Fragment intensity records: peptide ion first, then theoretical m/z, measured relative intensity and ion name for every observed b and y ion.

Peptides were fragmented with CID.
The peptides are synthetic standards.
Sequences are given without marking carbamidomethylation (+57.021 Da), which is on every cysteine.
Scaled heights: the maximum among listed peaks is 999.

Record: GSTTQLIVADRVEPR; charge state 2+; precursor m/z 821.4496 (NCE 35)
- [272.1717,360] y2
- [401.2143,10] y3
- [500.2827,80] y4
- [527.8038,10] y9 2+
- [584.3458,20] y10 2+
- [588.2988,30] b6
- [621.3461,20] b12 2+
- [648.3751,40] y11 2+
- [656.3839,460] y5
- [698.8990,20] y12 2+
- [701.3828,40] b7
- [749.4229,20] y13 2+
- [771.4108,20] y6
- [800.4512,60] b8
- [842.4479,10] y7
- [871.4883,20] b9
- [941.5163,30] y8
- [986.5153,50] b10
- [1054.6003,10] y9
- [1142.6165,50] b11
- [1241.6848,40] b12
- [1370.7274,999] b13
- [1467.7802,20] b14

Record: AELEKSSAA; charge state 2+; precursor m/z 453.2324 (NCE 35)
- [201.0870,539] b2
- [286.1579,30] b5 2+
- [314.1711,140] b3
- [335.1561,20] y4
- [353.1925,260] y7 2+
- [373.1900,20] b7 2+
- [408.7085,160] b8 2+
- [417.7138,80] y8 2+
- [443.2137,140] b4
- [463.2511,130] y5
- [571.3086,20] b5
- [592.2937,320] y6
- [705.3777,999] y7
- [745.3727,50] b7
- [816.4098,100] b8

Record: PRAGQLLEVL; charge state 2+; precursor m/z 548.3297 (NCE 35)
- [231.1703,90] y2
- [254.1611,30] b2
- [360.2129,50] y3
- [368.7269,50] b7 2+
- [433.2481,789] b8 2+
- [473.2970,50] y4
- [482.7823,999] b9 2+
- [510.2783,50] b5
- [623.3624,90] b6
- [736.4464,160] b7
- [865.4890,370] b8
- [964.5574,40] b9

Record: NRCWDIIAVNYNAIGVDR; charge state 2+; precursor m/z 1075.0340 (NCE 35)
- [389.2143,21] y3
- [431.1820,21] b3
- [446.2358,41] y4
- [559.3198,21] y5
- [617.2613,21] b4
- [630.3569,51] y6
- [703.3377,21] b11 2+
- [709.3936,10] y13 2+
- [732.2882,999] b5
- [744.3999,41] y7
- [766.9070,21] y14 2+
- [795.8777,10] b13 2+
- [845.3723,62] b6
- [907.4632,72] y8
- [930.4647,51] b16 2+
- [939.9620,31] y16 2+
- [958.4564,103] b7
- [987.9781,21] b17 2+
- [1018.0125,41] y17 2+
- [1021.5061,288] y9
- [1029.4934,124] b8
- [1120.5746,103] y10
- [1128.5619,93] b9
- [1191.6117,196] y11
- [1242.6049,51] b10
- [1304.6957,134] y12
- [1405.6681,21] b11
- [1417.7798,979] y13
- [1519.7111,10] b12
- [1532.8068,31] y14
- [1590.7482,31] b13
- [1703.8323,31] b14
- [1718.8860,10] y15
- [1878.9167,51] y16
- [1974.9491,175] b17

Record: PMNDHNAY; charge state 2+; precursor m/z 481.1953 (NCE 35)
- [182.0812,120] y1
- [229.1005,100] b2
- [252.6137,10] y4 2+
- [253.1183,70] y2
- [298.1183,40] b5 2+
- [343.1435,30] b3
- [355.1398,629] b6 2+
- [367.1612,60] y3
- [390.6583,999] b7 2+
- [432.6689,20] y7 2+
- [458.1704,290] b4
- [504.2201,50] y4
- [595.2293,160] b5
- [619.2471,30] y5
- [709.2722,110] b6
- [733.2900,270] y6
- [780.3093,150] b7
- [864.3305,90] y7

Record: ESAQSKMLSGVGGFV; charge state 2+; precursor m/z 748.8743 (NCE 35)
- [217.0819,10] b2
- [265.1547,70] y2
- [288.1190,10] b3
- [322.1761,40] y3
- [379.1976,230] y4
- [478.2660,60] y5
- [503.2096,20] b5
- [510.2449,20] b10 2+
- [535.2875,170] y6
- [559.7792,70] b11 2+
- [588.2899,60] b12 2+
- [605.3184,60] y12 2+
- [616.8006,270] b13 2+
- [622.3195,190] y7
- [631.3046,20] b6
- [640.8370,100] y13 2+
- [684.3530,60] y14 2+
- [690.3348,999] b14 2+
- [735.4036,120] y8
- [762.3451,50] b7
- [875.4291,210] b8
- [962.4612,270] b9
- [994.5390,20] y10
- [1019.4826,70] b10
- [1118.5510,899] b11
- [1175.5725,70] b12
- [1209.6296,20] y12
- [1232.5940,60] b13